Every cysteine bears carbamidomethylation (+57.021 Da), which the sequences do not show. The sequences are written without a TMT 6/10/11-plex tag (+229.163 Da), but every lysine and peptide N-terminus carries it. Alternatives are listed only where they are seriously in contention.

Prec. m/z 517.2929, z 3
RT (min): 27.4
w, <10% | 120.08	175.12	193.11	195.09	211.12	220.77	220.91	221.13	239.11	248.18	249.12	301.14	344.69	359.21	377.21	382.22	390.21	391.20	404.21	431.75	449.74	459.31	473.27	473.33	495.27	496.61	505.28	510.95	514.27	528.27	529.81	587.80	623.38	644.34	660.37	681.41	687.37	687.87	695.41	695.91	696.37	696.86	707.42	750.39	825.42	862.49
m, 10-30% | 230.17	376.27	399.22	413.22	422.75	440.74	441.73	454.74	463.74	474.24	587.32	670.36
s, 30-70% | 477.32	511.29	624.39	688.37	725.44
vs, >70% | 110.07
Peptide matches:
1. EDITHTFTK (0.99)
Elemental formula: C64[13C]8H114N14[15N]2O21
Monoisotopic mass: 1548.8554 Da
Precursor error: +1.0 ppm
Cleavages seen: 8 of 8
Observed mass: 1548.857 Da
Peak assignments:
ion	m/z
imm H	110.07
imm F	120.08
int TH-CO	211.12
int TF-CO	221.13
tag ion	230.17
int TH	239.11
int TF	249.12
b1	359.21
y1	376.27
b5-H2O^2+	404.21
b5^2+	413.22
y5-H2O^2+	422.75
y5^2+	431.75
b6-H2O^2+	454.74
y2-H2O	459.31
b6^2+	463.74
y6-H2O^2+	473.27
b2	474.24
y2	477.32
parent-H2O^3+	511.29
b7-H2O^2+	528.27
y7-H2O^2+	529.81
b3	587.32
b8^2+	587.80
y3	624.39
a4	660.37
b4-H2O	670.36
b4	688.37
y4-H2O	707.42
y4	725.44
b5	825.42

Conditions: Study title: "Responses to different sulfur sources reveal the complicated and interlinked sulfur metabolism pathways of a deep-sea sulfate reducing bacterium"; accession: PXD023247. Organism: Oceanidesulfovibrio marinus. Conditions of this sample: run type: fraction series; strain: CS1; material: cells. Proteins were subjected to digestion with trypsin. Fragmentation was carried out by HCD, with Q Exactive Plus as the instrument.